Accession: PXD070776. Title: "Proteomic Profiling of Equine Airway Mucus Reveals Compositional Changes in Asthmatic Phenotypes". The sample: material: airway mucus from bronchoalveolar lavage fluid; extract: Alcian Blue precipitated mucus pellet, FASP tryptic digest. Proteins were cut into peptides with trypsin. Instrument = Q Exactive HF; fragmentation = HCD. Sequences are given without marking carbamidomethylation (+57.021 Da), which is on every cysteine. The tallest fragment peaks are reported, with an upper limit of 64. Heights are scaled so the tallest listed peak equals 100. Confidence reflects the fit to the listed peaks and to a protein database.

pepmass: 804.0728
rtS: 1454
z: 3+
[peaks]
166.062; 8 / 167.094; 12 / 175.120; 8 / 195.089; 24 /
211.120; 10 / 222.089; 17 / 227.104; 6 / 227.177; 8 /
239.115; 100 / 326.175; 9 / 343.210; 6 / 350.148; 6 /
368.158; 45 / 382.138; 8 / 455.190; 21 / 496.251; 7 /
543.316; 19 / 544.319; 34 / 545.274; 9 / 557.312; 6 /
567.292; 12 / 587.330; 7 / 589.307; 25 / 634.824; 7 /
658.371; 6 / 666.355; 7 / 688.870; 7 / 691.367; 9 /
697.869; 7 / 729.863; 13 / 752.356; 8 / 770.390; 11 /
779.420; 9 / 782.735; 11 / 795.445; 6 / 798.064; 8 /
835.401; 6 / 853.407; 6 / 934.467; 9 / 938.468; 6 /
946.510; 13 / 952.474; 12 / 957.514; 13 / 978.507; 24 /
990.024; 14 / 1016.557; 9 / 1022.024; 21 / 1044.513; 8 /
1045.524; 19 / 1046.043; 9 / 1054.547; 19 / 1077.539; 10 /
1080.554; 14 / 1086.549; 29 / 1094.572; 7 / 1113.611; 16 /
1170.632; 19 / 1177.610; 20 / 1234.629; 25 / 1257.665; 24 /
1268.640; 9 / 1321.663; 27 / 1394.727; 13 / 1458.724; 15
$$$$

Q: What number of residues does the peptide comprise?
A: 23 residues.

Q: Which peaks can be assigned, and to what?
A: 175.120 y1, 496.251 y4, 567.292 y5, 666.355 y6, 1080.554 y10, 1177.610 y11, 589.307 y11^2+, 1234.629 y12, 1321.663 y13, 1458.724 y14, 729.863 y14^2+, 978.507 y19^2+, 1022.024 y20^2+, 1086.549 y21^2+, 239.115 b2, 368.158 b3, 455.190 b4, 752.356 b7, 853.407 b8, 952.474 b9, 545.274 b10^2+, 1016.557 y10-CH4SO, 1113.611 y11-CH4SO, 557.312 y11-CH4SO^2+, 1170.632 y12-CH4SO, 1257.665 y13-CH4SO, 1394.727 y14-CH4SO, 697.869 y14-CH4SO^2+, 770.390 y15-H2O^2+, 946.510 y19-CH4SO^2+, 990.024 y20-CH4SO^2+, 1054.547 y21-CH4SO^2+, 1077.539 y21-H2O^2+, 350.148 b3-H2O, 835.401 b8-H2O, 934.467 b9-H2O, 211.120 a2, 782.735 parent-CH4SO^3+, 798.064 parent-H2O^3+

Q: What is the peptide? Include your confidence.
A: THESPTVTVHSGPPGM(+15.99)LVASYAR - secure, 98%